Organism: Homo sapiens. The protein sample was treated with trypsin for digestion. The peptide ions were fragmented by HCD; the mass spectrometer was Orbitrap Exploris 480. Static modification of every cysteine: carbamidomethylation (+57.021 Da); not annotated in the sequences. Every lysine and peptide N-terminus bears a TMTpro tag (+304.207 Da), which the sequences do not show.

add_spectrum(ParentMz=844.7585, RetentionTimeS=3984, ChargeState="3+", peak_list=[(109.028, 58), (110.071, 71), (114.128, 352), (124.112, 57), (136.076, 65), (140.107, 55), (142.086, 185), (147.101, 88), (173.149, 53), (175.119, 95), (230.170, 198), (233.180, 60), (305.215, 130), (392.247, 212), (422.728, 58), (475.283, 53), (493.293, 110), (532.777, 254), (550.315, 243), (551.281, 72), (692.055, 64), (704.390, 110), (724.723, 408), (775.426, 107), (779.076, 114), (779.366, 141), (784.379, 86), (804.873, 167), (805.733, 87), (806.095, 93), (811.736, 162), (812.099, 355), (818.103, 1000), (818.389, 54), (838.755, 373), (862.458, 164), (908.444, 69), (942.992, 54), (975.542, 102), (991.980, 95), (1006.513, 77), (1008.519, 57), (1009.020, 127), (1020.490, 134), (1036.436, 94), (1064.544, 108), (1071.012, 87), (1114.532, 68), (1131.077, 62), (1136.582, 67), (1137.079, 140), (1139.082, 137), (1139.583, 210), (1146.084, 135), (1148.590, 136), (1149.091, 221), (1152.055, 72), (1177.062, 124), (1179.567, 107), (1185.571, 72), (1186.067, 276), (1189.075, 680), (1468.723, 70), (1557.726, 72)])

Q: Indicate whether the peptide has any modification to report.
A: Yes, it has phosphorylation on Y17.

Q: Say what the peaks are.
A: {"136.08": "imm Y", "305.22": "tag ion", "392.25": "b1", "475.28": "b2-H2O", "493.29": "b2", "532.78": "y5^2", "550.32": "b3", "704.39": "b5", "775.43": "b6", "779.37": "y10^2", "812.10": "prec-H3PO4^3", "838.76": "prec-H2O^3", "862.46": "b7", "908.44": "y4", "975.54": "b8", "991.98": "y15^2", "1020.49": "y16^2", "1064.54": "y5", "1071.01": "y17^2", "1179.57": "y6", "1468.72": "b13", "1557.73": "y10"}

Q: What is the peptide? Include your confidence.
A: STGPGASLGTGYDRKDY[+79.9663]V
Match confidence: 0.99

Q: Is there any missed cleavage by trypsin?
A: n = 2; after R14 and K15.

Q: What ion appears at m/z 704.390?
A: m/z 704.390: b5, the first 5 residues (STGPG), charge 1+.